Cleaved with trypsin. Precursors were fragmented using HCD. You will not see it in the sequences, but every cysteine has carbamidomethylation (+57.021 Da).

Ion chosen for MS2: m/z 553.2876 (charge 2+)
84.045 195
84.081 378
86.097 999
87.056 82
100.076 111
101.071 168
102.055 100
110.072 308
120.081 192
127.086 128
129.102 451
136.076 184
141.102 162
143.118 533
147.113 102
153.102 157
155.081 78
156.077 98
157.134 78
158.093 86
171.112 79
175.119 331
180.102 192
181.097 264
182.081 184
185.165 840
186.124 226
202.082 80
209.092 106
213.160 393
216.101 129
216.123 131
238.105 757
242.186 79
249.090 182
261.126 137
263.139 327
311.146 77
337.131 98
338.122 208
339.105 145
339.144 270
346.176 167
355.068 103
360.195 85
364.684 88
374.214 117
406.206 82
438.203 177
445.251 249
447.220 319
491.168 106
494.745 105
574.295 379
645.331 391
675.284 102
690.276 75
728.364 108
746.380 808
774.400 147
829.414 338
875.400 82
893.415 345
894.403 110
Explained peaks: [(84.045, "imm. E-18"), (86.097, "imm. L/I"), (101.071, "imm. Q"), (102.055, "imm. E"), (158.093, "y1-17"), (175.119, "y1"), (185.165, "a2"), (213.160, "b2"), (360.195, "b3"), (364.684, "y7-18^2+"), (374.214, "y3"), (438.203, "y8-18^2+"), (445.251, "y4"), (494.745, "y9-18^2+"), (574.295, "y5"), (645.331, "y6"), (728.364, "y7-18"), (746.380, "y7"), (829.414, "y8-64"), (875.400, "y8-18"), (893.415, "y8")]
Call: VLM[+15.9949]TAEAAQR
Reliability: 99%
Modifications: oxidation on M3
Molecular formula: C45H80N14O16S
Calculated monoisotopic mass: 1104.5597 Da
Cleavages seen: 7 of 9
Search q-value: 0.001
Order taken from the database: V1-L2, A8-Q9